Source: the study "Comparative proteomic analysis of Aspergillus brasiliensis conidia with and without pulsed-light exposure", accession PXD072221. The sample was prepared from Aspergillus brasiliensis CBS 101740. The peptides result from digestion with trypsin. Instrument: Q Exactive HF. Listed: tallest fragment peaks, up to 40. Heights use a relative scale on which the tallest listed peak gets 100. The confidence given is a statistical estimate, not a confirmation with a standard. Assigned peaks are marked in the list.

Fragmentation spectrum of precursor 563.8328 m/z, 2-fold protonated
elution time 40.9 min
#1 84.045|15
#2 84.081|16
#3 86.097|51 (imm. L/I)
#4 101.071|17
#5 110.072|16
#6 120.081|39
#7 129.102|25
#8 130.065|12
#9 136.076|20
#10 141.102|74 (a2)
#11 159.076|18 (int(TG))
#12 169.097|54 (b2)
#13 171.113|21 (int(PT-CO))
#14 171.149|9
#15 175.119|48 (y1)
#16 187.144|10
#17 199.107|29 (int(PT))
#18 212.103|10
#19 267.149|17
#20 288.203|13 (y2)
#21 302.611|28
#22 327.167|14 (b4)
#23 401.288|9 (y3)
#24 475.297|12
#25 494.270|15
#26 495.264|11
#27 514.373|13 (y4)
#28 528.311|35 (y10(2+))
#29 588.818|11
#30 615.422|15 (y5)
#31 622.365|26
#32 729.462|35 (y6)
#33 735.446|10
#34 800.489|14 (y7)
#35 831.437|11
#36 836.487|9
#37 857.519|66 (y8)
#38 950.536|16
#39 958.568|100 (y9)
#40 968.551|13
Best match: APTGANTLLLR
Confidence in the match: high, 99%
PTMs: none
Formula: C49H87N15O15
Precursor error: +0.4 ppm
Matched intensity: 62%
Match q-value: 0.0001
Observed mass: 1125.651 Da